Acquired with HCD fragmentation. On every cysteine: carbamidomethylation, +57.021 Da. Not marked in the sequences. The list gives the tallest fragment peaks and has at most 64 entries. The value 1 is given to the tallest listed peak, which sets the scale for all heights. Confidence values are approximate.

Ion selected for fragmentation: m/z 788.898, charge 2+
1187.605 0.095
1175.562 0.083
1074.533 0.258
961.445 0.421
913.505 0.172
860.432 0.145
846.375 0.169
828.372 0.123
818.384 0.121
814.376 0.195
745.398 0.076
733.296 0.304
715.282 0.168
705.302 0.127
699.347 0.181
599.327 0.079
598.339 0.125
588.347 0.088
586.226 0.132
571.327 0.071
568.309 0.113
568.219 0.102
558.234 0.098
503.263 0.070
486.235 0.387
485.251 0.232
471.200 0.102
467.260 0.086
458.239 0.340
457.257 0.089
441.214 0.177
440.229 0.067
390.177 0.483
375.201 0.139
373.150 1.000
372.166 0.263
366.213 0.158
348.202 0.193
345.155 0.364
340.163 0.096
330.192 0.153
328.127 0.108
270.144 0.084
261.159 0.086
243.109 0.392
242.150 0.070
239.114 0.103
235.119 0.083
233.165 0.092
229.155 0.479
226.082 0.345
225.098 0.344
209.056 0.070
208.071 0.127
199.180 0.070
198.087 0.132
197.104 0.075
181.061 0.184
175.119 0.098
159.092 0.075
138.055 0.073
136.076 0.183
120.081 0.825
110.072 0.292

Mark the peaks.
229.155 is y2, 366.213 is y3, 467.260 is y4, 568.309 is y5, 699.347 is y6, 814.376 is y7, 961.445 is y8, 1074.533 is y9, 1187.605 is y10, 243.109 is b2, 390.177 is b3, 503.263 is b4, 348.202 is y3-H2O, 225.098 is b2-H2O, 226.082 is b2-NH3, 372.166 is b3-H2O, 373.150 is b3-NH3, 485.251 is b4-H2O, 486.235 is b4-NH3, 598.339 is b5-H2O, 745.398 is b6-H2O, 860.432 is b7-H2O, 233.165 is int. FL-CO, 235.119 is int. HP, 239.114 is int. TH, 261.159 is int. FL, 340.163 is int. TTH, 375.201 is int. NFL, 471.200 is int. MTTH, 110.072 is imm H, 120.081 is imm F

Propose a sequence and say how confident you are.
* QNFLLFDMTTHPL: high

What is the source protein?
Golgi phosphoprotein 3 (GOLPH3, Q9H4A6), residues 192 to 204.

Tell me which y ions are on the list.
y2, y3, y4, y5, y6, y7, y8, y9 and y10.

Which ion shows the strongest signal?
The ion observed at m/z 373.150 is b3-NH3. It represents the first 3 residues (QNF), charge 1+ after loss of ammonia.

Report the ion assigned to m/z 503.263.
The peak at m/z 503.263 belongs to b4, i.e. the first 4 residues (QNFL), charge 1+.